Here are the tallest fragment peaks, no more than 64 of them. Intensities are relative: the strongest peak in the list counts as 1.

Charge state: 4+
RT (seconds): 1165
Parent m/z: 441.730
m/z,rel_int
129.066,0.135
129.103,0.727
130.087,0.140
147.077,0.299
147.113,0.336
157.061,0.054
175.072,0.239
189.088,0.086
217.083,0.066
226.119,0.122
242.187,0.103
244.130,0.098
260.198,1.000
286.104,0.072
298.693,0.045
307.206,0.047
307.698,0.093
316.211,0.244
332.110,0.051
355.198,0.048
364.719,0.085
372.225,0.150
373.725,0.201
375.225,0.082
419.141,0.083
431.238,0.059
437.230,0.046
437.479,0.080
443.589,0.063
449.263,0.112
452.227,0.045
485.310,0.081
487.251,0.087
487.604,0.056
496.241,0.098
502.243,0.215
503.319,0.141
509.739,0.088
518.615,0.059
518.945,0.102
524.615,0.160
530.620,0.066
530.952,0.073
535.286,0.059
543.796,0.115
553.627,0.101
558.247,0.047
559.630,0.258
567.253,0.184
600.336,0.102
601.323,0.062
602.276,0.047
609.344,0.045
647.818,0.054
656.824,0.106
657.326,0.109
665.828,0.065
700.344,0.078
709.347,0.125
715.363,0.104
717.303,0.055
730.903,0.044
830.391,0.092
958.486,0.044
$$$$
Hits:
1) SSEDKKLDDDKKDIK (90%)
Chemical formula: C73H126N20O30
Monoisotopic mass: 1762.8949 Da
Bonds covered: 12 of 14
Protein: Transcription factor 4 (TCF4, P15884)
Residues: 528-542
Species: Homo sapiens
Precursor neutral mass: 1762.891 Da
Residues whose order the peaks leave open: K6-D8
Annotated peaks: y1 147.113, y2 260.198, y3 375.225, y4 503.319, y5++ 316.211, y6++ 373.725, y7++ 431.238, y10++ 609.344, y11+++ 449.263, y12++ 730.903, y12+++ 487.604, y13+++ 530.620, y14+++ 559.630, b2 175.072, b4 419.141, b8++ 452.227, b9++ 509.739, b10++ 567.253, b13+++ 502.243, y1-H2O 129.103, y1-NH3 130.087, y2-H2O 242.187, y4-H2O 485.310, y5-H2O++ 307.206, y5-NH3++ 307.698, y6-H2O++ 364.719, y8-H2O 958.486, y10-H2O++ 600.336, b2-H2O 157.061, b3-H2O 286.104, b6-H2O 657.326, b10-H2O++ 558.247, a2 147.077, p-H2O++++ 437.230, p-NH3++++ 437.479, internal SE-CO 189.088, internal SE 217.083, internal DK 244.130, internal SED 332.110, internal DKK 372.225, internal DDKK 487.251, y13+++ iso1 530.952

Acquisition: This sample is of Homo sapiens origin. Proteolysis was carried out with trypsin. The technique used to fragment the peptides was HCD.